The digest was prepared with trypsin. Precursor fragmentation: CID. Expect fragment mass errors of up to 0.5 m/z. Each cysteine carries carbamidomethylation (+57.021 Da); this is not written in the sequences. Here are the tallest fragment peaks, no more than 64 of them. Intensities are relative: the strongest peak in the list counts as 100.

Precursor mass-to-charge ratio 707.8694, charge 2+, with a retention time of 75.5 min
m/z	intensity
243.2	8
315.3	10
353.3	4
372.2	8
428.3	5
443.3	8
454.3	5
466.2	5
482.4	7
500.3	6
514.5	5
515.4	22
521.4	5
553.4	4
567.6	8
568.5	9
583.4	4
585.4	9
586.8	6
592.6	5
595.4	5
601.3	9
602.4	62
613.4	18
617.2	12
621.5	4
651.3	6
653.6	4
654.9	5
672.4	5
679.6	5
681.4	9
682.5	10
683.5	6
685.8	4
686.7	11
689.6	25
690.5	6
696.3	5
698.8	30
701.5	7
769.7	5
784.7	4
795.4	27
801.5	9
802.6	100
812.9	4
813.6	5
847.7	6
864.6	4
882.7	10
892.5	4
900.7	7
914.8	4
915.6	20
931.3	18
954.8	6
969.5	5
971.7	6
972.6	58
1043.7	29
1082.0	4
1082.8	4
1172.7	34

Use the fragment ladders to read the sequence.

Precursor: m/z 707.8694; charge: 2+; neutral mass: 1413.724 Da.

The y series is read from the C-terminus and starts from water plus a proton (19.018):
y 315.3: +296.3 = unidentified residues
y 428.3: +113.0 = L/I
y 515.4: +87.1 = S
y 602.4: +87.0 = S
y 701.5: +99.1 = V
y 802.6: +101.1 = T
y 915.6: +113.0 = L/I
y 972.6: +57.0 = G
y 1043.7: +71.1 = A
y 1172.7: +129.0 = E
Whole peptide (MH+) minus the last y ion: 242.0 = maybe E + L/I, or K/Q + N; order not shown

Start at 1.007 (a proton) and follow the b series from the N-terminus:
b2 243.2: +242.2 = maybe E + L/I, or K/Q + N; order not shown
b3 372.2: +129.0 = E
b4 443.3: +71.1 = A
b5 500.3: +57.0 = G
b6 613.4: +113.1 = L/I
b8 813.6: +200.2 = maybe A + E, or L/I + S, or T + V; order not shown
b9 900.7: +87.1 = S

So far the sequence reads <242.2>EAGLTVSSL<296.3>, with masses in place of the unread parts. Mass does not tell L from I, so L stands for either.

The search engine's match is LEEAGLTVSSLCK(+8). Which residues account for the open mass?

242.2 = LE (calculated 242.127)
296.3 = C(cam)K(+8) (calculated 296.140)
Whole peptide: calculated 1413.726 Da, measured 1413.724.

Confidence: confident, 99%
Peak labels: 802.6 is y7+, 602.4 is y5+, 972.6 is y9+, 1172.7 is y11+, 698.8 is prec-H2O++, 1043.7 is y10+, 795.4 is b8-H2O+, 515.4 is y4+, 915.6 is y8+, 613.4 is b6+, 315.3 is y2+, 585.4 is y5-NH3+ or a6+, 243.2 is b2+, 372.2 is b3+, 443.3 is b4+, 900.7 is b9+, 482.4 is b5-H2O+, 701.5 is y6+, 500.3 is b5+, 595.4 is b6-H2O+, 813.6 is b8+, 969.5 is b10-H2O+, 428.3 is y3+, 1082.8 is b11-H2O+